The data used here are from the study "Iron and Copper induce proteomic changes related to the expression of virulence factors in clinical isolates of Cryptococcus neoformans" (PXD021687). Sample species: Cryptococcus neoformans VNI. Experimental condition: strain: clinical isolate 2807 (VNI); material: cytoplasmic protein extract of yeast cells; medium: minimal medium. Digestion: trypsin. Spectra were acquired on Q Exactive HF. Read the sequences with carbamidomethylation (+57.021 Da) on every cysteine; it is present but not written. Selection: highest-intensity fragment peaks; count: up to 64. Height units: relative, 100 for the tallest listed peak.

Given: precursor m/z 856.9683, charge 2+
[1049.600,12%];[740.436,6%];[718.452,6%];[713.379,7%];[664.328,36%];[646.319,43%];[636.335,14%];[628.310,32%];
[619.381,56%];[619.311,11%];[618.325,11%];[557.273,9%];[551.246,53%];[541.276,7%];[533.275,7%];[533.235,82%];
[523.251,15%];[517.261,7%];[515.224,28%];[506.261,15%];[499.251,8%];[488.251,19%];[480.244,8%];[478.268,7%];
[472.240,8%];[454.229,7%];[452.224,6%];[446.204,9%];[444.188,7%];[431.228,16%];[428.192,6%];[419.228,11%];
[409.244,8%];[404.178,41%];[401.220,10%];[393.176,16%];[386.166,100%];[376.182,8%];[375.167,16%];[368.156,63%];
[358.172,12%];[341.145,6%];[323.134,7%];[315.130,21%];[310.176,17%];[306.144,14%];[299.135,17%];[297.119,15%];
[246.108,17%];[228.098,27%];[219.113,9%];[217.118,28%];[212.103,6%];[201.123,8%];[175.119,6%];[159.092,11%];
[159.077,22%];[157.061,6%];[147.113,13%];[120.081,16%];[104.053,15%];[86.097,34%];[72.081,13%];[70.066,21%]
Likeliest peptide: SASSAFLPAYVPIVYK
Confidence in the match: very high, 99%
Molecular formula: C83H125N17O22
Theoretical neutral mass: 1711.9185 Da
Mass error: +2.1 ppm
From protein: coproporphyrinogen oxidase (CNAG_02460, J9VRX8)
Taxon: Cryptococcus neoformans
Observed mass: 1711.922 Da
Residues the ladder does not order: S1-A2, S4-A5, P8-Y10, P12-I13
Fragment assignments:
[1049.600,12%] [y9];[740.436,6%] [n/a];[718.452,6%] [y6];[713.379,7%] [n/a];[664.328,36%] [b7];[646.319,43%] [b7-H2O];[636.335,14%] [a7];[628.310,32%] [n/a];
[619.381,56%] [y5];[619.311,11%] [n/a];[618.325,11%] [n/a];[557.273,9%] [n/a];[551.246,53%] [b6];[541.276,7%] [n/a];[533.275,7%] [n/a];[533.235,82%] [b6-H2O];
[523.251,15%] [a6];[517.261,7%] [n/a];[515.224,28%] [n/a];[506.261,15%] [n/a];[499.251,8%] [n/a];[488.251,19%] [n/a];[480.244,8%] [n/a];[478.268,7%] [n/a];
[472.240,8%] [n/a];[454.229,7%] [n/a];[452.224,6%] [n/a];[446.204,9%] [n/a];[444.188,7%] [n/a];[431.228,16%] [int. PAYV];[428.192,6%] [n/a];[419.228,11%] [int. SAFL];
[409.244,8%] [y3];[404.178,41%] [b5];[401.220,10%] [n/a];[393.176,16%] [int. SSAF];[386.166,100%] [b5-H2O];[376.182,8%] [a5];[375.167,16%] [n/a];[368.156,63%] [n/a];
[358.172,12%] [n/a];[341.145,6%] [n/a];[323.134,7%] [n/a];[315.130,21%] [b4-H2O];[310.176,17%] [y2];[306.144,14%] [int. SAF];[299.135,17%] [n/a];[297.119,15%] [n/a];
[246.108,17%] [b3];[228.098,27%] [b3-H2O];[219.113,9%] [int. AF];[217.118,28%] [n/a];[212.103,6%] [n/a];[201.123,8%] [n/a];[175.119,6%] [n/a];[159.092,11%] [n/a];
[159.077,22%] [b2];[157.061,6%] [n/a];[147.113,13%] [y1];[120.081,16%] [imm. F];[104.053,15%] [n/a];[86.097,34%] [imm. L/I];[72.081,13%] [imm. V];[70.066,21%] [imm. P]